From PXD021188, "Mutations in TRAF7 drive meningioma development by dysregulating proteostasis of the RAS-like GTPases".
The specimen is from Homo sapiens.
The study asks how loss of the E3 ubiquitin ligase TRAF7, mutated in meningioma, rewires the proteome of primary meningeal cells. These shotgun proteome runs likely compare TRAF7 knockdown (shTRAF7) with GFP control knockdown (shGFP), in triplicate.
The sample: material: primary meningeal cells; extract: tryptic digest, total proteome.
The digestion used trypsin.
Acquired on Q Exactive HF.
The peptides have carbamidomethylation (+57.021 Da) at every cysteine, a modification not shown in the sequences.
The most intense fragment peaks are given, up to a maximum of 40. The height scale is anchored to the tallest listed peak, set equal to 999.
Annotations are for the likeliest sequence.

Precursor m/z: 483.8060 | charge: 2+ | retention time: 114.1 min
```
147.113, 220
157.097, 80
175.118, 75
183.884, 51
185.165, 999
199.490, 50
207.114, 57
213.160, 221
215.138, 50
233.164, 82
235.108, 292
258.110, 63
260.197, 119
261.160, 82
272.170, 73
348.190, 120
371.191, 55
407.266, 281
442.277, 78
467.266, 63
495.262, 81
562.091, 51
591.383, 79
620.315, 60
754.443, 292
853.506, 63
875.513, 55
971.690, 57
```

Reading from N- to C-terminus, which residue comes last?
Residue: lysine (K).

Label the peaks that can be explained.
m/z 147.113: y1+ +K
m/z 260.197: y2+ +L
m/z 407.266: y3+ +F
m/z 591.383: y5+ +AI
m/z 754.443: y6+ +Y
m/z 853.506: y7+ +V
m/z 213.160: b2+ +LV
m/z 185.165: a2+
m/z 207.114: int(YA-CO)
m/z 233.164: int(IF-CO)
m/z 235.108: int(YA)
m/z 261.160: int(IF)
m/z 348.190: int(YAI)
m/z 495.262: int(YAIF)

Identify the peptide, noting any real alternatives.
LVYAIFLK
Confidence: 99%

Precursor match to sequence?
The error is +2.5 ppm, given a calculated m/z of 483.8048.

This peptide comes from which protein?
Plasma alpha-L-fucosidase (FUCA2, Q9BTY2), residues 394 to 401.

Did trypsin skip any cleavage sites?
Missed cleavages: none.

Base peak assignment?
The signal at m/z 185.165 corresponds to a2+, namely the first 2 residues (LV), charge 1+, minus CO.